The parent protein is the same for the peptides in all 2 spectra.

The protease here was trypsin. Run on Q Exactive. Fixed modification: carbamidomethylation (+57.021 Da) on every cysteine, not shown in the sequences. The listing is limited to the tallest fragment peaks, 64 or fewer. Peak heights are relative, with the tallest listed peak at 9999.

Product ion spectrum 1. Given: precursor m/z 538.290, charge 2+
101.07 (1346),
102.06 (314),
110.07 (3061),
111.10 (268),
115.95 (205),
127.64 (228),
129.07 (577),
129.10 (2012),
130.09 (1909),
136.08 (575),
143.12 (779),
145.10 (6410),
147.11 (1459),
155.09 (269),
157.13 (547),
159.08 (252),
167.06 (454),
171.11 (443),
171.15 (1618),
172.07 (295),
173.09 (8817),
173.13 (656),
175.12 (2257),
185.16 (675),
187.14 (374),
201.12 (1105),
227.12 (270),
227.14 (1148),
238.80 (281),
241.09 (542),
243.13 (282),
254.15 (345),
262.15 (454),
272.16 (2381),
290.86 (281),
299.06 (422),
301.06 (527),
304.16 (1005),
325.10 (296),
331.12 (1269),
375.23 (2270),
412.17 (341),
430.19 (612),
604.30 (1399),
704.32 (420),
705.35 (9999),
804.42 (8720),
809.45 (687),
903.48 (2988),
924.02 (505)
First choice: TAVVTNDISR
Confidence: secure, 99%
Annotation:
m/z 143.12: int(AV-CO)
m/z 145.10: a2
m/z 171.11: int(AV)
m/z 173.09: b2
m/z 173.13: int(VT-CO)
m/z 175.12: y1
m/z 201.12: int(VT)
m/z 254.15: b3-H2O
m/z 262.15: y2
m/z 272.16: b3
m/z 331.12: int(TND)
m/z 375.23: y3
m/z 430.19: int(VTND)
m/z 604.30: y5
m/z 705.35: y6
m/z 804.42: y7
m/z 903.48: y8

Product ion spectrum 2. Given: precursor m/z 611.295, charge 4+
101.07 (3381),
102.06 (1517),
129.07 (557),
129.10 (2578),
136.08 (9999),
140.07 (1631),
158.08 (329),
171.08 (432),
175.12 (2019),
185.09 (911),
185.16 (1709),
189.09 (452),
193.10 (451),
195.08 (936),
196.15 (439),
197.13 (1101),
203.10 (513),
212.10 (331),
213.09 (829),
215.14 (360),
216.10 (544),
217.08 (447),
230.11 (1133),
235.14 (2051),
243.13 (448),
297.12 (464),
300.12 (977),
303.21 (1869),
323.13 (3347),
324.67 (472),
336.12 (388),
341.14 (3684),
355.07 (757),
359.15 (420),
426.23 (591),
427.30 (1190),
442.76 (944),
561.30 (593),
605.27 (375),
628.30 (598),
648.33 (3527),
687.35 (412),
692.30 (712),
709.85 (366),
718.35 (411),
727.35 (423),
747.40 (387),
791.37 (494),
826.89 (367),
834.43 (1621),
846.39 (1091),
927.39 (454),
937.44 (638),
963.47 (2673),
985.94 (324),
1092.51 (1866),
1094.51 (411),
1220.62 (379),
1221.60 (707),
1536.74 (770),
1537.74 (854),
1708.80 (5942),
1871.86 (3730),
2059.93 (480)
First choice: ETQIVYGDTNTKEESVSEEKR
Confidence: secure, 99%
Annotation:
m/z 101.07: Imm-Q
m/z 102.06: a1
m/z 136.08: Imm-Y
m/z 175.12: y1
m/z 189.09: int(DT-CO)
m/z 203.10: a2
m/z 212.10: int(TQ-H2O)
m/z 213.09: b2-H2O
m/z 216.10: int(TN)
m/z 217.08: int(DT)
m/z 230.11: int(TQ)
m/z 303.21: y2
m/z 324.67: y5²⁺
m/z 336.12: int(YGD)
m/z 341.14: b3-H2O
m/z 359.15: b3
m/z 561.30: y4
m/z 648.33: y5
m/z 709.85: y12-NH3²⁺
m/z 718.35: y12²⁺
m/z 747.40: y6
m/z 834.43: y7
m/z 846.39: y15-NH3²⁺
m/z 963.47: y8
m/z 1092.51: y9
m/z 1220.62: y10
m/z 1536.74: y13
m/z 1537.74: y13 M+1
m/z 1708.80: y15
m/z 1871.86: y16

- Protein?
  Phosphoenolpyruvate synthase (HMPREF9195_01206, A0AA87NR05, Treponema medium).

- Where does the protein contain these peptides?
  ETQIVYGDTNTKEESVSEEKR (241-261), TAVVTNDISR (503-512).

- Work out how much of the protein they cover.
  They cover 31 of 845 residues (4%).